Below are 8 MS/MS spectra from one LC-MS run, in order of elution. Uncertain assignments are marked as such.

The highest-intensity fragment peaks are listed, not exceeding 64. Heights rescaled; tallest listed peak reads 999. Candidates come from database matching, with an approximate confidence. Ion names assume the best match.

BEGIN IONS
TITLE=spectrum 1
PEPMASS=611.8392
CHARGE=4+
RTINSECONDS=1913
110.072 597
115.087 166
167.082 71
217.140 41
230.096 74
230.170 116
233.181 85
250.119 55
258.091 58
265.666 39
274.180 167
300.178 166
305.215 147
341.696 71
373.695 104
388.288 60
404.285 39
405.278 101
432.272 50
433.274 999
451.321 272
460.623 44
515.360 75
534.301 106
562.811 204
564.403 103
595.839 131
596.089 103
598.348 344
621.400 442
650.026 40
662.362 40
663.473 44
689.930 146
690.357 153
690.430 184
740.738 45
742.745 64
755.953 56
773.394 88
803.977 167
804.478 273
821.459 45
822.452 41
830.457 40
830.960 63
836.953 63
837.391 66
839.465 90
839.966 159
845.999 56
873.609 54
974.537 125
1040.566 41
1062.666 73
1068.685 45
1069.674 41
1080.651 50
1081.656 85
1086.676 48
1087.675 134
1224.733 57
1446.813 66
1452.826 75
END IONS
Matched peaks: 451.321: y1 +K(tmtpro) | 564.403: y2 +I | 663.473: y3 +V | 873.609: y5 +PL | 515.360: y6++ +R | 621.400: y8++ +PD | 689.930: y9++ +H | 803.977: y11++ +PM | 433.274: b1 +(tmtpro)-Q | 690.357: b3 +PC(cam) | 837.391: b4 +M(ox) | 773.394: b4-CH4SO | 405.278: a1 | 662.362: a3 | 230.096: int PC(cam)-CO | 258.091: int PC(cam) | 110.072: immonium H | 305.215: tag ion | 690.430: y9++ isotope | 804.478: y11++ isotope
Suggested sequence: (tmtpro)-QPC(cam)M(ox)PMHPDRPLVIK(tmtpro) isolated at M+1 [98%]
Neutral mass: 2443.328 Da (M+1 peak)

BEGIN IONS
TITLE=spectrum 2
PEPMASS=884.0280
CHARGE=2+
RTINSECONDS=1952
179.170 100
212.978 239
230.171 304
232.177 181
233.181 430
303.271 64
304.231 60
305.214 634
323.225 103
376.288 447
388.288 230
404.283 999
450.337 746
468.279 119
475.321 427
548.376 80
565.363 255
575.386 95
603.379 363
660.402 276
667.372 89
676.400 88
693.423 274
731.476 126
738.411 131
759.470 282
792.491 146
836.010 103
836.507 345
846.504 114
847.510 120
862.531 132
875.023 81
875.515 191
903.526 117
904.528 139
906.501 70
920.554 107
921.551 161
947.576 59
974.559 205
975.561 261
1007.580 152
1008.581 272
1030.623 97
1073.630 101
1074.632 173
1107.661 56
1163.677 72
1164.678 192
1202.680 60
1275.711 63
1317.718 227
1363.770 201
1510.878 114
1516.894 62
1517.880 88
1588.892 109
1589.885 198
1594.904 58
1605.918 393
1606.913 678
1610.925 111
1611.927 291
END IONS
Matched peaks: -
Suggested sequence: no confident match
Neutral mass: 1766.041 Da

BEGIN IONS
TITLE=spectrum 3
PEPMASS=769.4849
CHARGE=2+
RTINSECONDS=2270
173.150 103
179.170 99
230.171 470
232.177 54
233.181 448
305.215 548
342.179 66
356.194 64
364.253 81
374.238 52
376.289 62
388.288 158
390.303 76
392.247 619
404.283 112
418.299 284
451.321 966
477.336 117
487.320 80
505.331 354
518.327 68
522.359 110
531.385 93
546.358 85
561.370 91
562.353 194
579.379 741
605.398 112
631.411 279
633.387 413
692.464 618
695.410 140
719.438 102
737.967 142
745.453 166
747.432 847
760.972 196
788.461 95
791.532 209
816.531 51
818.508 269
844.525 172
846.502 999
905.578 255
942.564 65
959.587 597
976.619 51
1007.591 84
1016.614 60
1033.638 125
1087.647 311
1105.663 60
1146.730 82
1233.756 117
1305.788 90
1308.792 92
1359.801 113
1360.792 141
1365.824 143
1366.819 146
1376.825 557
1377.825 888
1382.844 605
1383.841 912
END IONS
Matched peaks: 451.321: y1 +K(tmtpro) | 579.379: y2 +Q | 692.464: y3 +I | 791.532: y4 +V | 905.578: y5 +N | 1033.638: y6 +Q | 392.247: b1 +(tmtpro)-S | 505.331: b2 +L | 633.387: b3 +Q | 747.432: b4 +N | 846.502: b5 +V | 959.587: b6 +I | 1087.647: b7 +Q | 561.370: y2-H2O | 562.353: y2-NH3 | 1016.614: y6-NH3 | 487.320: b2-H2O | 942.564: b6-NH3 | 364.253: a1 | 477.336: a2 | 605.398: a3 | 719.438: a4 | 818.508: a5 | 760.972: prec-NH3++ | 342.179: int QNV | 356.194: int LQN | 305.215: tag ion
Suggested sequence: (tmtpro)-SLQNVIQK(tmtpro) [99%]
Neutral mass: 1536.955 Da

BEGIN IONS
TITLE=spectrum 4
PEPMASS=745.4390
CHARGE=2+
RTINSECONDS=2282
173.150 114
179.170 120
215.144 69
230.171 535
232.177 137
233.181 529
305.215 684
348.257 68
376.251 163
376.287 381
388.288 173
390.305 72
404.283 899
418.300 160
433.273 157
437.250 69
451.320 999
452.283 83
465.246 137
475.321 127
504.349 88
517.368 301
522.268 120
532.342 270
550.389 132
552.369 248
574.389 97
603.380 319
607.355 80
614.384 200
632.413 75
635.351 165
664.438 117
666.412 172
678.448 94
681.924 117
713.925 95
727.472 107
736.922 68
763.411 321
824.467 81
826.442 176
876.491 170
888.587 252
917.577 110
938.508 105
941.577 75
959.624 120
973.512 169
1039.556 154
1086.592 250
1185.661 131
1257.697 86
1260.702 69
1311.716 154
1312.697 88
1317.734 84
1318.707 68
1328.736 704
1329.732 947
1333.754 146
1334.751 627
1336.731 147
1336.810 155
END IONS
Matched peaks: 451.320: y1 +K(tmtpro) | 552.369: y2 +T | 666.412: y3 +N | 826.442: y4 +C(cam) | 973.512: y5 +F | 1086.592: y6 +I | 404.283: b1 +(tmtpro)-V | 517.368: b2 +I | 664.438: b3 +F | 824.467: b4 +C(cam) | 938.508: b5 +N | 1039.556: b6 +T | 376.287: a1 | 736.922: prec-NH3++ | 305.215: tag ion
Suggested sequence: (tmtpro)-VIFC(cam)NTK(tmtpro) [99%]
Neutral mass: 1488.863 Da

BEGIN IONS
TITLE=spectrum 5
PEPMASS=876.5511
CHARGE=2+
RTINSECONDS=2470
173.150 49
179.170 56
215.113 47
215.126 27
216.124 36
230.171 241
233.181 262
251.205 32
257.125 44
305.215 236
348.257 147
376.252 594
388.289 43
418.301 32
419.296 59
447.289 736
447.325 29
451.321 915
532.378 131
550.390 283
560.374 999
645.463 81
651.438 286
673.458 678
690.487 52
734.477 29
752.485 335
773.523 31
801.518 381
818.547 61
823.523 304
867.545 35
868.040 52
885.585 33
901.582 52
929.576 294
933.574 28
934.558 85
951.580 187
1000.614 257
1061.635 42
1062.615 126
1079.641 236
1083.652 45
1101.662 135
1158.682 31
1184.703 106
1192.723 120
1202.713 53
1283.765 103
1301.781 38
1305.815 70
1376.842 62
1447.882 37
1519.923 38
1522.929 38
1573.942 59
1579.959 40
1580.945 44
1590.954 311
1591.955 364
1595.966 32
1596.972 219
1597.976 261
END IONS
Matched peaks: 451.321: y1 +K(tmtpro) | 550.390: y2 +V | 651.438: y3 +T | 752.485: y4 +T | 823.523: y5 +A | 951.580: y6 +Q | 1079.641: y7 +Q | 1192.723: y8 +I | 1305.815: y9 +L | 1376.842: y10 +A | 376.252: b1 +(tmtpro)-A | 447.289: b2 +A | 560.374: b3 +L | 673.458: b4 +I | 801.518: b5 +Q | 929.576: b6 +Q | 1000.614: b7 +A | 1101.662: b8 +T | 1202.713: b9 +T | 1301.781: b10 +V | 734.477: y4-H2O | 933.574: y6-H2O | 934.558: y6-NH3 | 1061.635: y7-H2O | 1062.615: y7-NH3 | 1083.652: b8-H2O | 1184.703: b9-H2O | 1283.765: b10-H2O | 348.257: a1 | 419.296: a2 | 532.378: a3 | 645.463: a4 | 773.523: a5 | 901.582: a6 | 867.545: prec-H2O++ | 868.040: prec-NH3++ | 257.125: int QQ | 305.215: tag ion
Suggested sequence: (tmtpro)-AALIQQATTVK(tmtpro) [99%]
Neutral mass: 1751.088 Da

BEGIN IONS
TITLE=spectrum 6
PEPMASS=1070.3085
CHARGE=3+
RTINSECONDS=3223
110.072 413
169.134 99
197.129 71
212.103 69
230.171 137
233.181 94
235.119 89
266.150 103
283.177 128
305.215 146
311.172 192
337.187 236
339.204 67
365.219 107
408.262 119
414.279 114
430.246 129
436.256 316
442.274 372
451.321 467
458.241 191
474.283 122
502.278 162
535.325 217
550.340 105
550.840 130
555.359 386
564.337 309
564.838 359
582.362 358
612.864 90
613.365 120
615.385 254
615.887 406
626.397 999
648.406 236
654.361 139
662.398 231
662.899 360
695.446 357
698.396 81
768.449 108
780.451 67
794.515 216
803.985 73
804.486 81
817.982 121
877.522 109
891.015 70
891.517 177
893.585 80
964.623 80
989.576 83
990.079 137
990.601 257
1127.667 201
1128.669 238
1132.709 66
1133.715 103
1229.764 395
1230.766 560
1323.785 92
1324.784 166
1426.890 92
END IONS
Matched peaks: 451.321: y1 +K(tmtpro) | 582.362: y2 +M | 695.446: y3 +L | 794.515: y4 +V | 893.585: y5 +V | 964.623: y6 +A | 1132.709: y8 +PA | 1229.764: y9 +P | 615.385: y9++ | 442.274: b1 +(tmtpro)-H | 555.359: b2 +L | 626.397: b3 +A | 877.522: b6 +PPG | 990.601: b7 +L | 1127.667: b8 +H | 564.337: b8++ | 612.864: b9++ +P | 1323.785: b10 +V | 662.398: b10++ | 891.015: b15++ | 414.279: a1 | 169.134: int PV-CO | 197.129: int PV | 212.103: int PGG | 235.119: int HP | 266.150: int APP | 311.172: int VPGG | 337.187: int PPAA | 339.204: int PAAV | 365.219: int PPGL | 436.256: int PPAAV | 458.241: int PGGVF | 502.278: int PPGLH | 535.325: int PPAAVV | 110.072: immonium H | 305.215: tag ion | 564.838: b8++ isotope | 613.365: b9++ isotope | 615.887: y9++ isotope | 662.899: b10++ isotope | 891.517: b15++ isotope | 1128.669: b8 isotope | 1133.715: y8 isotope | 1230.766: y9 isotope | 1324.784: b10 isotope
Suggested sequence: (tmtpro)-HLAPPGLHPVPGGVFPVPPAAVVLMK(tmtpro) isolated at M+3 [99%]
Neutral mass: 3207.904 Da (M+3 peak)

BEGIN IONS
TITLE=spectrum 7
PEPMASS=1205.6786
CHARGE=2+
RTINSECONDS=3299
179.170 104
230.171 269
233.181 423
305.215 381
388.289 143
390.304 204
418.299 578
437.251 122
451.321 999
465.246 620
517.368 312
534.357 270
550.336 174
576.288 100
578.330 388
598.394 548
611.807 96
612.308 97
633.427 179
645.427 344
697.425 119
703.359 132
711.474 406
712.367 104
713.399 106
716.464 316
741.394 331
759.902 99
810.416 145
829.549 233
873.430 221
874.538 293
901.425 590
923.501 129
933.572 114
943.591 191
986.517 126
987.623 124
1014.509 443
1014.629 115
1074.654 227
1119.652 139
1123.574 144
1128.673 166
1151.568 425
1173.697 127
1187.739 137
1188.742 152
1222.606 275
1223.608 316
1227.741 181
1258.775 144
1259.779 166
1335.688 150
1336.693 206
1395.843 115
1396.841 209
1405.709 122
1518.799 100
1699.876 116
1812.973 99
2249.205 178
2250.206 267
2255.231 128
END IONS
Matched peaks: 451.321: y1 +K(tmtpro) | 598.394: y2 +F | 711.474: y3 +L | 874.538: y4 +Y | 987.623: y5 +L | 1074.654: y6 +S | 1187.739: y7 +L | 1258.775: y8 +A | 1395.843: y9 +H | 465.246: b1 +(tmtpro)-C(cam) | 578.330: b2 +I | 741.394: b3 +Y | 901.425: b4 +C(cam) | 1014.509: b5 +I | 1151.568: b6 +H | 1222.606: b7 +A | 611.807: b7++ | 1335.688: b8 +L | 437.251: a1 | 550.336: a2 | 713.399: a3 | 873.430: a4 | 986.517: a5 | 1123.574: a6 | 305.215: tag ion | 612.308: b7++ isotope | 1188.742: y7 isotope | 1223.608: b7 isotope | 1259.779: y8 isotope | 1336.693: b8 isotope | 1396.841: y9 isotope
Suggested sequence: (tmtpro)-C(cam)IYC(cam)IHALSLYLFK(tmtpro) isolated at M+1 [99%]
Neutral mass: 2409.343 Da (M+1 peak)

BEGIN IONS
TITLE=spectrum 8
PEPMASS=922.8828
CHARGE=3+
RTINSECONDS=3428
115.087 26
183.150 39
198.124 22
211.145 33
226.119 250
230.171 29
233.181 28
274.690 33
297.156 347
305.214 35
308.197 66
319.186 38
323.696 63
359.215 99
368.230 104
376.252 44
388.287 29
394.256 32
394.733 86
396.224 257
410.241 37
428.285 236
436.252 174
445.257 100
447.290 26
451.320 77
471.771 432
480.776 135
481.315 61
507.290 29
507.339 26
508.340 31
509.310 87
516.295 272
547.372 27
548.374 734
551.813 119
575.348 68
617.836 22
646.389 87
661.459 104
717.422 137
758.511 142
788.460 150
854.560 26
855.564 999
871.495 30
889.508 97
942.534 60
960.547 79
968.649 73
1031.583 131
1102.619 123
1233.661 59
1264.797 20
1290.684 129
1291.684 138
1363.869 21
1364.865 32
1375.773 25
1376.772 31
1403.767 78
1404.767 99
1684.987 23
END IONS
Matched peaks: 451.320: y1 +K(tmtpro) | 548.374: y2 +P | 274.690: y2++ | 661.459: y3 +L | 758.511: y4 +P | 855.564: y5 +P | 428.285: y5++ | 968.649: y6 +L | 1363.869: y10 | 376.252: b1 +(tmtpro)-A | 447.290: b2 +A | 575.348: b3 +Q | 646.389: b4 +A | 717.422: b5 +A | 788.460: b6 +A | 889.508: b7 +T | 960.547: b8 +A | 1031.583: b9 +A | 1102.619: b10 +A | 1233.661: b11 +M | 1290.684: b12 +G | 1403.767: b13 +I | 871.495: b7-H2O | 942.534: b8-H2O | 1375.773: a13 | 183.150: int IP-CO | 198.124: int PQ-CO | 211.145: int IP | 226.119: int PQ | 297.156: int PQA | 308.197: int LPP | 396.224: int GIPQ | 410.241: int IPQA | 509.310: int PQAVL | 305.214: tag ion | 1291.684: b12 isotope | 1364.865: y10 isotope | 1376.772: a13 isotope | 1404.767: b13 isotope
Suggested sequence: (tmtpro)-AAQAAATAAAMGIPQAVLPPLPK(tmtpro) [99%]
Neutral mass: 2765.627 Da

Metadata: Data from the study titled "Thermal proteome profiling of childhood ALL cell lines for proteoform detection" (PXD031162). Species: Homo sapiens. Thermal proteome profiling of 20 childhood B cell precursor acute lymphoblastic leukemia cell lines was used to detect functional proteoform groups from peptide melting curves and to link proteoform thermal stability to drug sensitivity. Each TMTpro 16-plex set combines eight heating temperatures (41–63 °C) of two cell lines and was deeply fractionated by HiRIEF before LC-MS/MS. Sample conditions: material: cells; health: childhood B cell precursor acute lymphoblastic leukemia; extract: soluble protein after heat treatment; fraction: 56. Peptides were produced with trypsin as the protease. MS2 spectra: HCD, acquired on Q Exactive HF.